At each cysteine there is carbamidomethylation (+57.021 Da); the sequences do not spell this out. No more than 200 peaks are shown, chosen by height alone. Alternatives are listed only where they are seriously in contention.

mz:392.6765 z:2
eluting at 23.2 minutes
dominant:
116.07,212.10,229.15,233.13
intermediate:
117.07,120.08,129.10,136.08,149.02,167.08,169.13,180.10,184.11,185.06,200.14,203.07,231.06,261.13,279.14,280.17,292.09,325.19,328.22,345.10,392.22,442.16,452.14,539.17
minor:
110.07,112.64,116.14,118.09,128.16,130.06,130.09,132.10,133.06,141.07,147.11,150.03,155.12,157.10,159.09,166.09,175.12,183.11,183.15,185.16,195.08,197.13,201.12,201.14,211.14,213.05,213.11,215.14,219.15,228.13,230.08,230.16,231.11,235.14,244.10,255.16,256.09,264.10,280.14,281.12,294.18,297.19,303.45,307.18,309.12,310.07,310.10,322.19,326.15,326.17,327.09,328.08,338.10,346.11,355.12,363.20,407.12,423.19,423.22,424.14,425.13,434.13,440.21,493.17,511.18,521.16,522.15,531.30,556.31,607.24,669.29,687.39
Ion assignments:
| m/z | ion |
|---|---|
| 116.07 | y1 |
| 117.07 | y1+i |
| 203.07 | a2 |
| 211.14 | y2-H2O |
| 213.05 | b2-H2O |
| 229.15 | y2 |
| 230.16 | y2+i |
| 231.06 | b2 |
| 325.19 | y3-H2O |
| 326.15 | int(NPN) |
| 326.17 | y3-NH3 |
| 327.09 | b3-H2O |
| 328.08 | b3-NH3 |
| 345.10 | b3 |
| 346.11 | b3+i |
| 423.22 | y4-NH3 |
| 424.14 | b4-H2O |
| 425.13 | b4-NH3 |
| 442.16 | b4 |
| 539.17 | b5-NH3 |
| 669.29 | b6 |
Top hit: DDNPNLP
ID confidence: 95%
PTMs: none
Molecular formula: C32H49N9O14
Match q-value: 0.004
Species: Homo sapiens
Specificity: one end was not made by the enzyme
Residues the ladder does not order: none

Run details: The biological material was derived from Homo sapiens. Sample conditions: material: sputum. The proteins were cleaved with trypsin. Acquisition was done on Q Exactive HF.